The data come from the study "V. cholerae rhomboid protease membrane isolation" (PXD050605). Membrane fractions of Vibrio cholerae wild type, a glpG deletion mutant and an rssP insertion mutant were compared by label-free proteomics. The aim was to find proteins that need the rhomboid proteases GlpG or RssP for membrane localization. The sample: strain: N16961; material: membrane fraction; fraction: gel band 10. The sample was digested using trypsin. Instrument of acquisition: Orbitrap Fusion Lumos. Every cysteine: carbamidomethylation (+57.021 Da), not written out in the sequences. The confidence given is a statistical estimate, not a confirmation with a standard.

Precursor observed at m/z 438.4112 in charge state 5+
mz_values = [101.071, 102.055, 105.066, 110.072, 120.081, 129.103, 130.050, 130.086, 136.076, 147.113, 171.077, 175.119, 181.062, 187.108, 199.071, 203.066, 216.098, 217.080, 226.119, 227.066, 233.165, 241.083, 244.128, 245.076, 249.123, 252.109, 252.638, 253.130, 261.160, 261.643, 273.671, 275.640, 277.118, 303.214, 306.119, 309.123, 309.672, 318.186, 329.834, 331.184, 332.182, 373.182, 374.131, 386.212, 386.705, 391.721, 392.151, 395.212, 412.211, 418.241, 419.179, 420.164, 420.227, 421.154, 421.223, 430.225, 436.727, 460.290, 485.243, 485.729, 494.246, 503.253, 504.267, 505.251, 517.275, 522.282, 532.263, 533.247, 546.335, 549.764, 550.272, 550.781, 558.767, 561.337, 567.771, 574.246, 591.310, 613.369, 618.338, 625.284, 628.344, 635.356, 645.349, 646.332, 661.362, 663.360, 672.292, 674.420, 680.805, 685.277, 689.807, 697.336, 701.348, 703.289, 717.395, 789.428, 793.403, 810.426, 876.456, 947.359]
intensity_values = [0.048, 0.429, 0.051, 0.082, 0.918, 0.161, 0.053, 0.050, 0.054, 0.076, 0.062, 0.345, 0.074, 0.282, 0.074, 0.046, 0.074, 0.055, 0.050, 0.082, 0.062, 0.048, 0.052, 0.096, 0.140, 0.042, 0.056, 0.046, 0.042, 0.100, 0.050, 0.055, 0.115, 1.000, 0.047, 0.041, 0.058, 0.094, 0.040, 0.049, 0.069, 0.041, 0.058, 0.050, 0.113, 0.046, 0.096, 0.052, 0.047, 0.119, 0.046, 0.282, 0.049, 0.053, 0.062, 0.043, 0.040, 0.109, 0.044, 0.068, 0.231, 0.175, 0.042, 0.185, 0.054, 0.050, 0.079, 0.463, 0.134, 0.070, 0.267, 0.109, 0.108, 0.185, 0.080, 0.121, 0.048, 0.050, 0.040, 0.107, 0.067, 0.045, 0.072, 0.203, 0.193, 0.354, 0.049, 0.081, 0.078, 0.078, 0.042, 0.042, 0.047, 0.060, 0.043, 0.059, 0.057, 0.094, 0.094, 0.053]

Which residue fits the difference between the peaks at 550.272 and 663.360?
Observed difference: 113.088. Matching residue: leucine or isoleucine (L/I). Residue mass: 113.084.

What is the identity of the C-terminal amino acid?
Arginine [R].

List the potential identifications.
QGHNILFEDEESQDKDKR
Posterior probability: 99%

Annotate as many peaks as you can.
101.07 a1
102.06 Imm-E
110.07 Imm-H
120.08 Imm-F
175.12 y1
199.07 int ES-H2O
216.10 int SQ
217.08 int ES
227.07 int ED-H2O
233.17 int LF-CO
244.13 int DK
245.08 int ED
249.12 int FE-CO
252.11 int HN
261.16 int LF
273.67 y4++
275.64 b5++
277.12 int FE
303.21 y2
306.12 b3-NH3
331.18 y5++
332.18 b6++
386.21 y6-H2O++
386.71 y6-NH3++
395.21 y6++
418.24 y3
419.18 b4-H2O
420.16 b4-NH3
494.25 y8-H2O++
503.25 y8++
532.26 b5-H2O
533.25 b5-NH3
546.34 y4
550.27 b5
558.77 y9-H2O++
567.77 y9++
625.28 y10++
645.35 b6-H2O
646.33 b6-NH3
661.36 y5
663.36 b6
680.81 y11-H2O++
689.81 y11++
789.43 y6
793.40 b7-NH3
810.43 b7
876.46 y7

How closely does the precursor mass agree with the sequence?
With a calculated m/z of 438.4111, the error comes to +0.2 ppm.

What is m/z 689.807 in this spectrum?
The ion y11++ accounts for m/z 689.807: the last 11 residues (EDEESQDKDKR), charge 2+.